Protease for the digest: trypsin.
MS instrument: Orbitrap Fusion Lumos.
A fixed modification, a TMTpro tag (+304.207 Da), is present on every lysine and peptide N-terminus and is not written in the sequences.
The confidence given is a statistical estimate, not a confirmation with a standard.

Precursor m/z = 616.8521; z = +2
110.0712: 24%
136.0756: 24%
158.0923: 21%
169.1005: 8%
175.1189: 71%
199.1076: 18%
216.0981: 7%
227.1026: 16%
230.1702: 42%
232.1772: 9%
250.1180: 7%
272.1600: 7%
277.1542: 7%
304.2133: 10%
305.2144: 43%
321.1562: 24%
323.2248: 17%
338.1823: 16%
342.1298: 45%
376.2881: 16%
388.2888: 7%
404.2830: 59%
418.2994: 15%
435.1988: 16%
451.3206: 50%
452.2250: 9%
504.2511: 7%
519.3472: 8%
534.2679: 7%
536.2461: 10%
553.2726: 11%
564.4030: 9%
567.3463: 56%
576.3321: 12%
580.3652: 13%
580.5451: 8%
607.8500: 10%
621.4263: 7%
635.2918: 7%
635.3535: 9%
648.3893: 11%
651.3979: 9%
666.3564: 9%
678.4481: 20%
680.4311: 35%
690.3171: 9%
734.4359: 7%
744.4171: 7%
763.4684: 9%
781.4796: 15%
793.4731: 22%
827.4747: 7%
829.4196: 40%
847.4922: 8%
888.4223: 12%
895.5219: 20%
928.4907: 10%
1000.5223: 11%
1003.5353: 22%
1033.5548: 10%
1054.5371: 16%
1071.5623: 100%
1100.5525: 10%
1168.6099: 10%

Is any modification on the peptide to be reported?
None to report.

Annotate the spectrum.
175.1189 y1 +R, 338.1823 y2 +Y, 452.2250 y3 +N, 553.2726 y4 +T, 666.3564 y5 +I, 829.4196 y6 +Y, 404.2830 b1 +V, 567.3463 b2 +Y, 680.4311 b3 +I, 781.4796 b4 +T, 895.5219 b5 +N, 158.0923 y1-NH3, 321.1562 y2-NH3, 435.1988 y3-NH3, 536.2461 y4-NH3, 763.4684 b4-H2O, 376.2881 a1, 607.8500 precursor-H2O^2+, 136.0756 imm(Y), 305.2144 whole tag

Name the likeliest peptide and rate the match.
{"VYITNYR": "99%"}

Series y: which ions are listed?
y1, y2, y3, y4, y5 and y6.